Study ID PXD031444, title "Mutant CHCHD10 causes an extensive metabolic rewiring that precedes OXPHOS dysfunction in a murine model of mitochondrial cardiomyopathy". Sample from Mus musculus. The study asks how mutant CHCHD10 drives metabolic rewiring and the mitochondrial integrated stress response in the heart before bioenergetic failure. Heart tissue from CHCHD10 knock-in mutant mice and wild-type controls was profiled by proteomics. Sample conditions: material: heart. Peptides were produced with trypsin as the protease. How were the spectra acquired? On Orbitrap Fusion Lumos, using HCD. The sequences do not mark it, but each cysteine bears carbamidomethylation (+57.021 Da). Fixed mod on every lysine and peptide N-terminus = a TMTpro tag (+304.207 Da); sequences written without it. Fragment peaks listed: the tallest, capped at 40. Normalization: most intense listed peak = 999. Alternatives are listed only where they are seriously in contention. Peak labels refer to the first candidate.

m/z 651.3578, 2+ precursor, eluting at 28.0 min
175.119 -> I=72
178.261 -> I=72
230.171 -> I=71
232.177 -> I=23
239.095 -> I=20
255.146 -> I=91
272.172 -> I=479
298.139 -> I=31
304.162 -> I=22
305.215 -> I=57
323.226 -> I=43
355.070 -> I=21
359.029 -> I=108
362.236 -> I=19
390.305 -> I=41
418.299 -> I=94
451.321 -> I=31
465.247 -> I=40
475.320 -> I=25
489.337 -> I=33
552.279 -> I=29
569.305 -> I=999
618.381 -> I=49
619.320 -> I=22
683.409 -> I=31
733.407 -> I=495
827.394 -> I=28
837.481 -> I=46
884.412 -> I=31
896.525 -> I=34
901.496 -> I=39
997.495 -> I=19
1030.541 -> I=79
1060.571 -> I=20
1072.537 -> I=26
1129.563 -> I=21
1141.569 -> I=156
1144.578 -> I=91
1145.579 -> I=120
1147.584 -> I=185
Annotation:
175.12,y1
272.17,y2
569.31,y5
884.41,y8
418.30,b1
489.34,b2
618.38,b3
733.41,b4
901.50,b6
1030.54,b7
255.15,y2-NH3
552.28,y5-NH3
390.31,a1
298.14,int PAE
305.22,tag ion
Shortlist:
1) LAEDPAEPR: 99%
Calculated monoisotopic mass: 1300.6948 Da; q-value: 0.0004; Protein: ATP-sensitive inward rectifier potassium channel 11 (Kcnj11, Q61743); Organism: Mus musculus; Measured neutral mass: 1300.701 Da; Order taken from the database: P5-A6